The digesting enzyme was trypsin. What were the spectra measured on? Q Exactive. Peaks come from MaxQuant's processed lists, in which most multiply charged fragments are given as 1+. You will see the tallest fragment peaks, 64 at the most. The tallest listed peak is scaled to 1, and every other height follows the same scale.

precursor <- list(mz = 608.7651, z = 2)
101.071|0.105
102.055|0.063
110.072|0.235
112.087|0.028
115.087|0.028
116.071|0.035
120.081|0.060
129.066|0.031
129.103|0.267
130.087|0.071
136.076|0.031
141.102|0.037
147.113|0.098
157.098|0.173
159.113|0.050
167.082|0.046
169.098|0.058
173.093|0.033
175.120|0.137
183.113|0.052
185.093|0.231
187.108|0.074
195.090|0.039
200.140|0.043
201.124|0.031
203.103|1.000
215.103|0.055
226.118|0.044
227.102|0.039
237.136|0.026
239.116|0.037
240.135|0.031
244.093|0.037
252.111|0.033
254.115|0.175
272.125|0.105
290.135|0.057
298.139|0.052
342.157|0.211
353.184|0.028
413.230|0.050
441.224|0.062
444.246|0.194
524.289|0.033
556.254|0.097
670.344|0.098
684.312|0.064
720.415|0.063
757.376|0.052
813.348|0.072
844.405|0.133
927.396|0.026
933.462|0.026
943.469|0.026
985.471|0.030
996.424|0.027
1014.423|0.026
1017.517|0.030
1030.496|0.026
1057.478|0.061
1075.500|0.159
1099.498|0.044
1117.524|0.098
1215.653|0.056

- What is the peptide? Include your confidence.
  1. FGHVDQENSPS [0.99]

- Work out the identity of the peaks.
  203.10 is y2+; 290.14 is y3+; 342.16 is b3+; 441.22 is b4+; 556.25 is b5+; 684.31 is b6+; 813.35 is b7+; 927.40 is b8+; 1014.42 is b9+; 185.09 is y2-H2O+; 272.13 is y3-H2O+; 996.42 is b9-H2O+; 413.23 is a4+; 187.11 is int. VD-CO; 195.09 is int. GH; 215.10 is int. VD; 237.14 is int. HV; 244.09 is int. DQ; 101.07 is Q immonium; 102.06 is E immonium; 110.07 is H immonium; 120.08 is F immonium

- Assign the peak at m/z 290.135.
  m/z 290.135 corresponds to y3+, i.e. the last 3 residues (SPS), charge 1+.

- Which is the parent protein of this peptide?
  E3 SUMO-protein ligase RanBP2 (RANBP2, P49792), residues 1861 to 1871.

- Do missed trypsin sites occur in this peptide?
  No site was missed.

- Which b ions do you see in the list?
  b3, b4, b5, b6, b7, b8 and b9.